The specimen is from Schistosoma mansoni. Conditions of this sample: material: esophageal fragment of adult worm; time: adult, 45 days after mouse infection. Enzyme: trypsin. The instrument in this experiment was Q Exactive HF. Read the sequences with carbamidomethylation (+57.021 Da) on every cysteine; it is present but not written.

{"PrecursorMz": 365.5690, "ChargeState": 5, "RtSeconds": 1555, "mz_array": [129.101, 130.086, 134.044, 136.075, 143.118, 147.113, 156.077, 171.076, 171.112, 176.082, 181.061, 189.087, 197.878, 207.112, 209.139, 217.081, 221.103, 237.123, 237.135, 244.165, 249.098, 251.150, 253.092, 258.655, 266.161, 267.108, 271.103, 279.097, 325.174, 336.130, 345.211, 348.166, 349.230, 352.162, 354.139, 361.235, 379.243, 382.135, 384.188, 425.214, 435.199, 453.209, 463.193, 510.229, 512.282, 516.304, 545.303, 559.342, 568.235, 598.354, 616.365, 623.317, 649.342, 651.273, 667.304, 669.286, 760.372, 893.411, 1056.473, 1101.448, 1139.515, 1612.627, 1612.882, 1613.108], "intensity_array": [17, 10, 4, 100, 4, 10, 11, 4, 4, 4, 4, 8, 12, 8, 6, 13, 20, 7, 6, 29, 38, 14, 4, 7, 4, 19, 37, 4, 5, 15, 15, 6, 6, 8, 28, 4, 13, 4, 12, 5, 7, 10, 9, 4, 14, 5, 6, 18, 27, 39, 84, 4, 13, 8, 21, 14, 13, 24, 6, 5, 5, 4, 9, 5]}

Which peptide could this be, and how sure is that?
VSEHVDTYDEHKLHD (confidence 99%)

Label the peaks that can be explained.
134.044: y1
136.075: imm(Y)
253.092: y2-18
271.103: y2
325.174: y5^2
336.130: SEH-18 internal
352.162: HVD internal
354.139: SEH internal
379.243: HKL internal
382.135: DEH internal
384.188: y3
425.214: a4
435.199: b4-18
453.209: b4
510.229: DEHK internal
512.282: y4
516.304: HKLH internal
649.342: y5
667.304: b6
760.372: y6-18
893.411: y7
1056.473: y8
1139.515: y9-18

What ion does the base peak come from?
What appears at m/z 136.075 is imm(Y), namely the immonium ion of tyrosine.

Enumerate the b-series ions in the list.
b4 and b6.